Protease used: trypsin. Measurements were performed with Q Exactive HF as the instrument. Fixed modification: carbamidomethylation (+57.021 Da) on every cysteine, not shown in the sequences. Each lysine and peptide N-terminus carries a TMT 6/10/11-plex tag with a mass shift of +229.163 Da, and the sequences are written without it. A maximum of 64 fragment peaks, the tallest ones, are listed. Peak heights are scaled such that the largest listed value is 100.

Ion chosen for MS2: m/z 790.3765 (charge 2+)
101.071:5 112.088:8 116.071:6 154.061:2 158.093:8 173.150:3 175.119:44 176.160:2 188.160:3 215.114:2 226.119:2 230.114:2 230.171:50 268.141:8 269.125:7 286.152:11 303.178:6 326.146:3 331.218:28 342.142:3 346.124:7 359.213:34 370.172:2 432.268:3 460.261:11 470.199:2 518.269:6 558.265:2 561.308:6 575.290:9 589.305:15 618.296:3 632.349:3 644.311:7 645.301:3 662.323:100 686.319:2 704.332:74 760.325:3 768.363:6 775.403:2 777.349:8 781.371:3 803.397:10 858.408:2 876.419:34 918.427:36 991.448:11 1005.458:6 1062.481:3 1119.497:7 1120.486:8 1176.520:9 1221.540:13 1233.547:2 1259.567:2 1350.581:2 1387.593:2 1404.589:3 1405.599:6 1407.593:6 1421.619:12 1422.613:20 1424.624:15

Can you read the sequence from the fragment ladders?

At charge 2+, a precursor m/z of 790.3765 gives a neutral mass of 1578.738 Da.

Reading the y ions from the C-terminus, with water plus a proton (19.018) as the start:
y1 175.119: +156.101 = R
y2 303.178: +128.059 = Q
y? 518.269: +215.091 = a gap that may be N + T, or Q + S (this step gives no order)
y? 575.290: +57.021 = G
y? 662.323: +87.033 = S
y? 777.349: +115.026 = D
y? 876.419: +99.070 = V
y? 991.448: +115.029 = D
y? 1120.486: +129.038 = E
y? 1221.540: +101.054 = T
Beyond the last y ion, up to the whole peptide (MH+): 358.21 = E with the terminal +229.16

From a start of one proton (1.007), the b ions read from the N-terminal end:
b1 359.213: +358.206 = E with the terminal +229.16
b2 460.261: +101.048 = T
b3 589.305: +129.044 = E
b4 704.332: +115.027 = D
b5 803.397: +99.065 = V
b6 918.427: +115.030 = D
b7 1005.458: +87.031 = S
b8 1062.481: +57.023 = G
b9 1119.497: +57.016 = G
b10 1176.520: +57.023 = G
From the final b ion to the whole peptide (MH+ minus water): 385.22 = residues not identified by this step

Joining the ladders at b 1176.520 and y 303.178: 101.05 = T

The spectrum is assigned to ETEDVDSGGGTQR, calculated mass 1578.732 Da.

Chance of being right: 99%
Peak identities: y7 at 662.323; b4 at 704.332; intact tag at 230.171; y1 at 175.119; b6 at 918.427; y9 at 876.419; b1 at 359.213; a1 at 331.218; b3 at 589.305; y12 at 1221.540; y2-NH3 at 286.152; y10 at 991.448; b2 at 460.261; b5 at 803.397; y6 at 575.290; b10 at 1176.520; imm. R-NH3 at 112.088; y11 at 1120.486; y8 at 777.349; y1-NH3 at 158.093; y7-H2O at 644.311; int(TED) at 346.124; b9 at 1119.497; y5 at 518.269; y2 at 303.178; b7 at 1005.458; a3 at 561.308; imm. Q at 101.071; b8 at 1062.481; parent-H2O++ at 781.371; a2 at 432.268; y8-NH3 at 760.325; y7-NH3 at 645.301; b4-H2O at 686.319; int(TQ) at 230.114; b11-H2O at 1259.567; y9-H2O at 858.408; y6-NH3 at 558.265; a5 at 775.403